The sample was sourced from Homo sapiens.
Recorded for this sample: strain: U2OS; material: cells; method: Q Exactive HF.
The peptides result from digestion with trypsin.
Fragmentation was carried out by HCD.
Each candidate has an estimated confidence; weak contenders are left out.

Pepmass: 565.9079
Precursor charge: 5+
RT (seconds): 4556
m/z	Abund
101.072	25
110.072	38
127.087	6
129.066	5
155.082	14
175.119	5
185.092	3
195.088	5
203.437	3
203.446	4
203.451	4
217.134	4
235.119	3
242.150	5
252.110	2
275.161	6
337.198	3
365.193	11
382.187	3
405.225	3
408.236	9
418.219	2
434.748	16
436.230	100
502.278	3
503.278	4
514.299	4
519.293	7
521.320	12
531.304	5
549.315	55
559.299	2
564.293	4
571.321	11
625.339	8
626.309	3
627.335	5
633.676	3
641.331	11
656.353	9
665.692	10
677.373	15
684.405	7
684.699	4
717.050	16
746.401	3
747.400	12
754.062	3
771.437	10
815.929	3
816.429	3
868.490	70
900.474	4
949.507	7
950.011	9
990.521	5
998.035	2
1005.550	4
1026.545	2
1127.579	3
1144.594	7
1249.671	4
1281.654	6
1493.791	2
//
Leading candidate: HGGLALQPGPPGLHPFPFHPSLGPLER
Assignment confidence: 0.99
Modifications: none; Intensity explained: 87%; From protein: Atrophin-1 (ATN1, P54259); Position in protein: 974-1000
Marked peaks: 436.230 is b5, 868.490 is y8, 549.315 is b6, 110.072 is imm H, 101.072 is imm Q, 717.050 is y20 3+, 434.748 is y8 2+, 677.373 is b7, 155.082 is int(PG), 747.400 is y13 2+, 521.320 is a6, 571.321 is y5, 365.193 is b4, 771.437 is y7, 665.692 is y18 3+, 408.236 is a5, 950.011 is y17 2+ isotope, 625.339 is y11 2+, 684.405 is y6, 949.507 is y17 2+, 519.293 is int(PGPPGL), 127.087 is int(PG-CO), 275.161 is b6 2+, 175.119 is y1, 531.304 is b6-H2O, 195.088 is b2, 242.150 is int(LQ), 514.299 is y4, 684.699 is y19 3+, 1005.550 is y9, 1249.671 is y11, 503.278 is y9 2+, 337.198 is a4, 185.092 is int(PS), 502.278 is int(PPGLH), 235.119 is int(HP), 382.187 is int(HPF), 816.429 is y14 2+ isotope, 626.309 is int(PFPFH), 815.929 is y14 2+, 405.225 is int(PGLH), 252.110 is b3, 1493.791 is y13, 1026.545 is y19 2+, 418.219 is b5-H2O, 998.035 is y18 2+